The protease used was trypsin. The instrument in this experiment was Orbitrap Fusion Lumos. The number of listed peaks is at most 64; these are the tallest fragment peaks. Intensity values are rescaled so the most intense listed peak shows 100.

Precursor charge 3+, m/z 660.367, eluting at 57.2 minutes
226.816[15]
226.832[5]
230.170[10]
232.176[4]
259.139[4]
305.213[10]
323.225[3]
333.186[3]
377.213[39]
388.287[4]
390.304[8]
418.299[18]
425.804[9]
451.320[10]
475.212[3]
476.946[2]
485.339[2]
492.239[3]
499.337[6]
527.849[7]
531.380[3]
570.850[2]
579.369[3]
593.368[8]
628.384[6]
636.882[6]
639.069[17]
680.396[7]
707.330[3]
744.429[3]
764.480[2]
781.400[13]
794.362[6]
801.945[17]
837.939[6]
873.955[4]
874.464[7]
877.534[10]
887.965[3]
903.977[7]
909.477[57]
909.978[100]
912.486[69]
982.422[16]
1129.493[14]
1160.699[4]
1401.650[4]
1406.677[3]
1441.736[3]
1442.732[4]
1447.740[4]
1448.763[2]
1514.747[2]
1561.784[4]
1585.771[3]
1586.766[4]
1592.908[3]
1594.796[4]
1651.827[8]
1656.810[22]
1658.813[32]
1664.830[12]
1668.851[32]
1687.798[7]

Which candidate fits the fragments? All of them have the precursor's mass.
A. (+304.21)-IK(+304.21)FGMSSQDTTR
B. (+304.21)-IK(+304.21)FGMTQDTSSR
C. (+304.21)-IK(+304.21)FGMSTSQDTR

The peptide is (+304.21)-IK(+304.21)FGMSSQDTTR (A).

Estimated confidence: 0.99
Ion assignments: 377.213 [y3], 492.239 [y4], 707.330 [y6], 794.362 [y7], 982.422 [y9], 1129.493 [y10], 1561.784 [y11], 781.400 [y11^2], 418.299 [b1], 425.804 [b2^2], 499.337 [b3^2], 527.849 [b4^2], 593.368 [b5^2], 636.882 [b6^2], 680.396 [b7^2], 744.429 [b8^2], 801.945 [b9^2], 259.139 [y2-NH3], 475.212 [y4-NH3], 390.304 [a1], 305.213 [cleaved tag]